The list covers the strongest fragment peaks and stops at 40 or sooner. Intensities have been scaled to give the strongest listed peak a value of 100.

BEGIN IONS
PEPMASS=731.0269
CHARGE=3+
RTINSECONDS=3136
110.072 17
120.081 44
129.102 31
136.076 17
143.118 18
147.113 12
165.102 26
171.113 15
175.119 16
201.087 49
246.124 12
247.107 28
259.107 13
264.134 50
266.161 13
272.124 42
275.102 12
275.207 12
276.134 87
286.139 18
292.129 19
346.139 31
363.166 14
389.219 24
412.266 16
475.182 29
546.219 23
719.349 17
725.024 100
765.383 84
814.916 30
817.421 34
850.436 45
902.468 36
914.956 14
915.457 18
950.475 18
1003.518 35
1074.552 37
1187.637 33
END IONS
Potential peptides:
- QYAEAVGLDADQLFEEHKK (confidence 0.99)
Mods: none | Elemental formula: C97H147N25O33 | Monoisotopic mass: 2190.0593 Da | Mass error: -0.2 ppm | Matched intensity: 71% | Order not shown by the fragments: Q1-Y2, G7-L13, F14-E16
Assigned peaks:
mz,ion
110.07,immonium H
120.08,immonium F
129.10,y(1)-H2O
136.08,immonium Y
143.12,int(AV-CO)
147.11,y(1)
171.11,int(AV)
201.09,int(AE)
264.13,a(2)
266.16,int(HK)
272.12,int(AEA)
275.10,b(2)-NH3
275.21,y(2)
286.14,int(GLD)
292.13,b(2)
346.14,b(3)-NH3
363.17,b(3)
389.22,int(QLF)
412.27,y(3)
475.18,b(4)-NH3
546.22,b(5)-NH3
725.02,parent-H2O 3+
765.38,y(13) 2+
814.92,y(14) 2+
817.42,y(6)
850.44,y(15) 2+
914.96,y(16) 2+
915.46,y(16) 2+ isotope
950.48,y(17) 2+

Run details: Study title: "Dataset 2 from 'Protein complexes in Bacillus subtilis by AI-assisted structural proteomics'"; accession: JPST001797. Derived from Bacillus subtilis subsp. subtilis str. 168. Conditions of this sample: strain: 168; material: cell debris (insoluble fraction); treatment: in-cell crosslinking with DSSO; fraction: SCX 14. Enzyme: trypsin. Mass spectrometer used: Q Exactive HF.